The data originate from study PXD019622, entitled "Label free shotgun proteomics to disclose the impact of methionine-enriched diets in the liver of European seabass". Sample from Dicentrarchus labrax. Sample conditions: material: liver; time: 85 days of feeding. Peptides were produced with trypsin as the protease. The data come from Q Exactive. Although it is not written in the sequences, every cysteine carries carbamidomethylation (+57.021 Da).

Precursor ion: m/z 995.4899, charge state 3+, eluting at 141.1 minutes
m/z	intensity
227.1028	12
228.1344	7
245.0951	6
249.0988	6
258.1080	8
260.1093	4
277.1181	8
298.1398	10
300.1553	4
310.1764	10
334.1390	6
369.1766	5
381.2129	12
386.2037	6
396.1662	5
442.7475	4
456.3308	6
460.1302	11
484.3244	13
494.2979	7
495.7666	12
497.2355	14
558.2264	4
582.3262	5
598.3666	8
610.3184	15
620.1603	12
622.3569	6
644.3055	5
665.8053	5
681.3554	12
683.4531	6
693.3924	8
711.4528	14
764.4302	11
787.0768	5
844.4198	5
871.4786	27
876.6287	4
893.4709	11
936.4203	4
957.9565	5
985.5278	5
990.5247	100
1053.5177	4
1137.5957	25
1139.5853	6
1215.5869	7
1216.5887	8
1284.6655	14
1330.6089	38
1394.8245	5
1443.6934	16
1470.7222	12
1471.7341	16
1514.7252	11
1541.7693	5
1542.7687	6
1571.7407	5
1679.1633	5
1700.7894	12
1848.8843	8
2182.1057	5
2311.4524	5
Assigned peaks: 990.5247: y9 | 1330.6089: b12 | 871.4786: b7 | 1137.5957: y10 | 1443.6934: b13 | 1471.7341: y13 isotope | 610.3184: int. PEAAQI | 497.2355: int. PEAAQ | 711.4528: b6 | 1284.6655: y11 | 484.3244: b4 | 227.1028: int. PE | 1470.7222: y13 | 1700.7894: b16 | 381.2129: y3 | 495.7666: y9++ | 1514.7252: b14 | 893.4709: y8 | 764.4302: y7 | 310.1764: y2 | 298.1398: int. PEA | 258.1080: int. AGE | 1216.5887: b11 isotope | 277.1181: int. EF | 693.3924: y6 | 598.3666: b5 | 1215.5869: b11 | 494.2979: y4 | 228.1344: int. LN | 334.1390: int. GEF | 683.4531: a6 | 1542.7687: y14 isotope | 622.3569: y5 | 456.3308: a4 | 369.1766: int. PEAA | 1541.7693: y14 | 665.8053: b12++ | 985.5278: b9 | 1571.7407: b15 | 300.1553: int. DLA
Possible peptides: {"RTLLNLCGGDDDLAGEFFPEAAQIAYK": 0.99}
Theoretical neutral mass: 2983.4386 Da; Error: +3.1 ppm; Matched intensity: 79%; Backbone bonds with an ion: 20 of 26; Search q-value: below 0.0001; Source protein: Annexin (anxa6, A0A8C4HR28); Residues: 315-341; Species: Dicentrarchus labrax; Observed mass: 2983.448 Da